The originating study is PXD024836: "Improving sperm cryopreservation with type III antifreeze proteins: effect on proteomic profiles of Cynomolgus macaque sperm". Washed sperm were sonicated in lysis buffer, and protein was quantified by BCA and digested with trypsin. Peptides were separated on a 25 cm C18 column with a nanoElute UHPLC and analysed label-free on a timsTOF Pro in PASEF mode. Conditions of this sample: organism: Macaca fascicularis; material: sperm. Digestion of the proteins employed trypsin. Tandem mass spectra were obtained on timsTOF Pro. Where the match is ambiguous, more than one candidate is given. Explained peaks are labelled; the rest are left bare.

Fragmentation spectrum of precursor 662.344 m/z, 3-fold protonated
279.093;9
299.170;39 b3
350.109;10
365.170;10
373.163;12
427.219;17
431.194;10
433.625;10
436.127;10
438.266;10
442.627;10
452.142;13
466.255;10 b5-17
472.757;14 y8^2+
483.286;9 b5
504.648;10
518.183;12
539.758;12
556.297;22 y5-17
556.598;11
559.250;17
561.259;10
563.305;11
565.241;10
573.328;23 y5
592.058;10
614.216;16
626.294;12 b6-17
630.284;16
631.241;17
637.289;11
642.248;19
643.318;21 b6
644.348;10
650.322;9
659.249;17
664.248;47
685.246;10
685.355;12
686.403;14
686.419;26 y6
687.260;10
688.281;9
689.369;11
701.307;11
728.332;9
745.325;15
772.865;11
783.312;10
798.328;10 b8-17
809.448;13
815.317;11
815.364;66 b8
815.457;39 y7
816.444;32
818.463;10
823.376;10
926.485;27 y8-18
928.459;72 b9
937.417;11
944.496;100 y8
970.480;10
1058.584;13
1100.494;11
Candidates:
1. ALNALC(+57.02)DGLIEELNQALK	confident, 99%
PTMs: carbamidomethylation on C6 | Chemical formula: C85H145N23O29S | Matched intensity: 44% | Backbone bonds with an ion: 9 of 17 | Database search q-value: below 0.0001